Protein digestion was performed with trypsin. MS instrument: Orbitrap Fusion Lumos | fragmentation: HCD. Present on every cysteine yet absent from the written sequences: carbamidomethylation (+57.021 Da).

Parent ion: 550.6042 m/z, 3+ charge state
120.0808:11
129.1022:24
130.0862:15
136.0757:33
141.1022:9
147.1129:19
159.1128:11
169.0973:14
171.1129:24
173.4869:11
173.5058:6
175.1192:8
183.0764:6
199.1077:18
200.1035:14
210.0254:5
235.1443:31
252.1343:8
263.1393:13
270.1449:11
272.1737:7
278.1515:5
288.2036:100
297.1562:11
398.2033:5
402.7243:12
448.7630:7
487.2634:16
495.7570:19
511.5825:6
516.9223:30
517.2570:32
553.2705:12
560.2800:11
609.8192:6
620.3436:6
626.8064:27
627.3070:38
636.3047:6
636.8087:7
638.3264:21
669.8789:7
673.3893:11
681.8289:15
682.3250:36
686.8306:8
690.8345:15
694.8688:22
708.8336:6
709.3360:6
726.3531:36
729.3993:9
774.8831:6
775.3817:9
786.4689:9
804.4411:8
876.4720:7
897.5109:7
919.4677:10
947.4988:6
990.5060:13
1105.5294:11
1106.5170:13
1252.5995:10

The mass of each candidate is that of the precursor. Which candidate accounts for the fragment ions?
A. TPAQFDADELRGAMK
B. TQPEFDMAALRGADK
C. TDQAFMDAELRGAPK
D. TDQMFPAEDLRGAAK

A (TPAQFDADELRGAMK).

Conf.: 0.99
Assignments:
mz,ion
147.11,y1+
278.15,y2+
804.44,y7+
402.72,y7++
919.47,y8+
990.51,y9+
495.76,y9++
1105.53,y10+
553.27,y10++
1252.60,y11+
626.81,y11++
690.83,y12++
726.35,y13++
774.88,y14++
516.92,y14+++
199.11,b2+
270.14,b3+
398.20,b4+
686.83,b13++
129.10,y1-H2O+
130.09,y1-NH3+
681.83,y12-H2O++
682.33,y12-NH3++
252.13,b3-H2O+
171.11,a2+
297.16,int PAQ
120.08,immonium F
517.26,y14+++ isotope
627.31,y11++ isotope
775.38,y14++ isotope